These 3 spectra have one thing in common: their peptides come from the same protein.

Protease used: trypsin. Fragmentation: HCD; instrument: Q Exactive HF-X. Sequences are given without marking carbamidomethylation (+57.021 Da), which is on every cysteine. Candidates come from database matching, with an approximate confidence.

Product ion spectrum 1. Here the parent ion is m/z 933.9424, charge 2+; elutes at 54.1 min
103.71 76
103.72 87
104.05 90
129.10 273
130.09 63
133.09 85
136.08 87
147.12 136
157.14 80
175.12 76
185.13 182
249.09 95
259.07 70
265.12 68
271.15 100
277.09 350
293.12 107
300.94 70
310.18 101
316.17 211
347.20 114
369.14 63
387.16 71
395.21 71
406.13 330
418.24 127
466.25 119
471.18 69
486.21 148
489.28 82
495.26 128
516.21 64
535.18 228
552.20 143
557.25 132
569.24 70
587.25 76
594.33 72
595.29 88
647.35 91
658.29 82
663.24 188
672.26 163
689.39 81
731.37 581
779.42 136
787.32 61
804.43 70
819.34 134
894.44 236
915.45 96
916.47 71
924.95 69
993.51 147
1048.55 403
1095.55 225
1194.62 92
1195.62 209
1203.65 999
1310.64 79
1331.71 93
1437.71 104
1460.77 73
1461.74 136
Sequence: (pyro)-QMKDADFPEEVVNAYK
How sure: 98%
Ion assignments:
- 104.05: immonium M
- 129.10: y1-H2O
- 130.09: y1-NH3
- 136.08: immonium Y
- 147.12: y1
- 310.18: y2
- 486.21: b4
- 495.26: y4
- 557.25: b5
- 594.33: y5
- 819.34: b7
- 924.95: precursor-H2O^2
- 1048.55: y9
- 1195.62: y10
- 1310.64: y11
Further peaks fit a co-eluting peptide: M(ox)EEEQPIVDALEAGYR/2 at m/z 933.44, with y1 175.12, b2 277.09, y3 395.21, b3 406.13, y4 466.25, b4 535.18, b5 663.24, y8 894.44, y9 993.51, y11 1203.65, y12 1331.71, y13 1460.77

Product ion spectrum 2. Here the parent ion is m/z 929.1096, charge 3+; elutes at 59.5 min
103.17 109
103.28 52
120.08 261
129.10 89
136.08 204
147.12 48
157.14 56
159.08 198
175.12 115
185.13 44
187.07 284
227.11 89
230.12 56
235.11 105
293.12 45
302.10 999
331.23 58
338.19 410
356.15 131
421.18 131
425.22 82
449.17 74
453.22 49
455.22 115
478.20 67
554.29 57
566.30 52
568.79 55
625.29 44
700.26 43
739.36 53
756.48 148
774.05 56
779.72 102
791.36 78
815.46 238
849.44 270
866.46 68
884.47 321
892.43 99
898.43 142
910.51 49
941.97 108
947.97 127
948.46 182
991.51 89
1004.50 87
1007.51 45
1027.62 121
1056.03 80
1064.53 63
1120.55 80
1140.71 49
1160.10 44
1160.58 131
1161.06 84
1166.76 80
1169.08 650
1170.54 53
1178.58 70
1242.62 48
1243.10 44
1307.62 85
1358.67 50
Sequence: DADFPEEVVNAYKENGGTPWLDYR
How sure: 99%
Ion assignments:
- 120.08: immonium F
- 136.08: immonium Y
- 159.08: a2
- 175.12: y1
- 187.07: b2
- 227.11: internal-PE
- 235.11: internal-AY
- 302.10: b3
- 338.19: y2
- 356.15: internal-PEE
- 421.18: a4
- 425.22: y6^2
- 449.17: b4
- 453.22: y3
- 455.22: internal-PEEV
- 554.29: internal-PEEVV
- 566.30: y4
- 849.44: y6
- 892.43: y15^2
- 941.97: y16^2
- 991.51: y17^2
- 1007.51: y8
- 1056.03: y18^2
- 1064.53: y9
- 1120.55: y19^2
- 1169.08: y20^2
- 1178.58: y10
- 1242.62: y21^2
- 1307.62: y11

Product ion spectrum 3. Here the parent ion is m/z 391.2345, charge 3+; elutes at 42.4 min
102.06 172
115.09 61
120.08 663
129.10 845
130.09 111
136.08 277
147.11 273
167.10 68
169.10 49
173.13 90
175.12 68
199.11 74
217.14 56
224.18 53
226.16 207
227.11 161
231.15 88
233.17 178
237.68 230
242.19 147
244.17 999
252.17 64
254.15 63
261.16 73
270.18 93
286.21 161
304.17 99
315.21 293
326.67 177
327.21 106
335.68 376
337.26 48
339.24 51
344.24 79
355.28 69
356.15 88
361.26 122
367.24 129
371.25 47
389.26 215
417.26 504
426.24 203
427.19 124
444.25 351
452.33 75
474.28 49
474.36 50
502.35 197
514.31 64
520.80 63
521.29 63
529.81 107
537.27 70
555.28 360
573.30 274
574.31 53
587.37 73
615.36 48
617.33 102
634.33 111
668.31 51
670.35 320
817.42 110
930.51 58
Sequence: IKLFPEEAPK
How sure: 99%
Ion assignments:
- 102.06: immonium E
- 120.08: immonium F
- 129.10: y1-H2O
- 130.09: y1-NH3
- 147.11: y1
- 169.10: internal-AP
- 199.11: internal-PE-CO
- 224.18: b2-H2O
- 226.16: y2-H2O
- 227.11: internal-PE
- 233.17: internal-LF-CO
- 242.19: b2
- 244.17: y2
- 261.16: internal-LF
- 315.21: y3
- 326.67: y6-H2O^2
- 335.68: y6^2
- 337.26: b3-H2O
- 355.28: b3
- 356.15: internal-PEE
- 389.26: internal-KLF
- 426.24: y4-H2O
- 427.19: internal-PEEA
- 444.25: y4
- 520.80: y9-H2O^2
- 521.29: y9-NH3^2
- 529.81: y9^2
- 555.28: y5-H2O
- 573.30: y5
- 670.35: y6
- 817.42: y7
- 930.51: y8

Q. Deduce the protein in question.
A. Peptidyl-prolyl cis-trans isomerase (BTBSAS_220004, A0A1D2LSK3, Brochothrix thermosphacta).

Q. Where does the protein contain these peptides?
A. IKLFPEEAPK (28-37), QMKDADFPEEVVNAYK (129-144), DADFPEEVVNAYKENGGTPWLDYR (132-155).

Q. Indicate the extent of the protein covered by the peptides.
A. 37 of its 196 residues (19%).